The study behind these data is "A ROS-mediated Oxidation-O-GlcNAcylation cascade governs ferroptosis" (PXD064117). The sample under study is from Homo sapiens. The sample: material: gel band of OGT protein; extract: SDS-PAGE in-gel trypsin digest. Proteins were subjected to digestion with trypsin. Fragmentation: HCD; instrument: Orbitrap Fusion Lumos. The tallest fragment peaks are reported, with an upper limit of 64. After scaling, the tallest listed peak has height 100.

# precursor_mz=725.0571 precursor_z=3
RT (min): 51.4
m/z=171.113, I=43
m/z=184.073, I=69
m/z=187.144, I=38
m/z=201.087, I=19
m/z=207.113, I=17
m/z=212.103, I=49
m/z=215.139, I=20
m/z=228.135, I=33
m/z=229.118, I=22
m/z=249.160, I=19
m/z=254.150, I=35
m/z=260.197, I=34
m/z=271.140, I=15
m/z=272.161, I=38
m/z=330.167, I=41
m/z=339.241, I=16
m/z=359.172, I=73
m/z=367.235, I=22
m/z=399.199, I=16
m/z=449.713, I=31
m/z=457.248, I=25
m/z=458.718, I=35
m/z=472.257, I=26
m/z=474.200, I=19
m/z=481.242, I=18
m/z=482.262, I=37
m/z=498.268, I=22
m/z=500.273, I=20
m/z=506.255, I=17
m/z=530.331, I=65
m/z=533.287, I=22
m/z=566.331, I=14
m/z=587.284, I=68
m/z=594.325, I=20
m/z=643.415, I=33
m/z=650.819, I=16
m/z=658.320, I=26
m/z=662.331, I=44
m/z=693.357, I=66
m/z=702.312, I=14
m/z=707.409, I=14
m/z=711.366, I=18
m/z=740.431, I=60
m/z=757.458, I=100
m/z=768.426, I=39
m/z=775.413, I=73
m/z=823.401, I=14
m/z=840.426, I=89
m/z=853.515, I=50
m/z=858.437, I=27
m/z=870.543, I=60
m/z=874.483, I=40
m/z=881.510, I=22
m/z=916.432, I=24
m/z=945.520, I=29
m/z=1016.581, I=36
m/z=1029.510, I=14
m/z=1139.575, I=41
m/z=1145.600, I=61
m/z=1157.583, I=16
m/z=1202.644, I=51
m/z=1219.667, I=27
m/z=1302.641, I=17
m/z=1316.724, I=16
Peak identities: -
Plausible peptides: no peptide assigned